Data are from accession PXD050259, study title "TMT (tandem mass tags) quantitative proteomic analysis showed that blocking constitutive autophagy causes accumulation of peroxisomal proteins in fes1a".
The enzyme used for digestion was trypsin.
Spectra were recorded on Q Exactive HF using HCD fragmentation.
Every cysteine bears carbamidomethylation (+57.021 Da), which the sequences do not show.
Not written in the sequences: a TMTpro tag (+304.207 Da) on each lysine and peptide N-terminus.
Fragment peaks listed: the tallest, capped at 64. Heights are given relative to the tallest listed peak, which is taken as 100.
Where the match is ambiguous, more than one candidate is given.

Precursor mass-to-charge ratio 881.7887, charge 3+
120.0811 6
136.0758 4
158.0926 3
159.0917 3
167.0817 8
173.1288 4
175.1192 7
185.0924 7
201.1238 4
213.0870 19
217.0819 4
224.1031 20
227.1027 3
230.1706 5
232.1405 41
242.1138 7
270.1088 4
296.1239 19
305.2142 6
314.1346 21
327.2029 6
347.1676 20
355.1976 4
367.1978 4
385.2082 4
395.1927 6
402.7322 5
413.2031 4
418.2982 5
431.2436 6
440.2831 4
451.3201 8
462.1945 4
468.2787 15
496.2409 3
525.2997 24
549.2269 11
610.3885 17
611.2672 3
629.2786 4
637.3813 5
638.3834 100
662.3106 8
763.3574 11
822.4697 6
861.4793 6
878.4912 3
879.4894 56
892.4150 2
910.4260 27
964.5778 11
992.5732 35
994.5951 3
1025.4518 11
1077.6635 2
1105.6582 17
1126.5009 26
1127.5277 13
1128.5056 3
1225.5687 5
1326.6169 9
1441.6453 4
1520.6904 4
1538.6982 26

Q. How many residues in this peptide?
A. It has 22 residues.

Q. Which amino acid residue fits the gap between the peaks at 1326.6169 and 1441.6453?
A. They sit 115.0284 apart, and that matches aspartate (D) (residue mass 115.0269).

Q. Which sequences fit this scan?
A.
* YGLPSGLLPDTVTDFTLSDDGR	very strong, 99%

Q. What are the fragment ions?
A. 120.0811 (Imm-F), 136.0758 (Imm-Y), 158.0926 (y1-NH3), 167.0817 (internal PS-H2O), 173.1288 (internal TV-CO), 175.1192 (y1), 185.0924 (internal PS), 201.1238 (internal TV), 213.0870 (internal PD), 217.0819 (internal DT), 224.1031 (internal PSG-H2O), 232.1405 (y2), 242.1138 (internal PSG), 296.1239 (internal PDT-H2O), 305.2142 (cleaved tag), 314.1346 (internal PDT), 347.1676 (y3), 355.1976 (internal GLPS), 413.2031 (internal PDTV), 440.2831 (a1), 462.1945 (y4), 468.2787 (b1), 525.2997 (b2), 549.2269 (y5), 610.3885 (a3), 629.2786 (internal PDTVTD), 638.3834 (b3), 662.3106 (y6), 763.3574 (y7), 822.4697 (b5), 861.4793 (b6-H2O), 879.4894 (b6), 892.4150 (y8-H2O), 910.4260 (y8), 964.5778 (a7), 992.5732 (b7), 1025.4518 (y9), 1077.6635 (a8), 1105.6582 (b8), 1126.5009 (y10), 1225.5687 (y11), 1326.6169 (y12), 1441.6453 (y13), 1520.6904 (y14-H2O), 1538.6982 (y14)

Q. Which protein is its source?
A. (thale cress) hypothetical protein (AT9943_LOCUS19608, A0A7G2F8W7), residues 43 to 64; number of other genes with the same peptide: 2.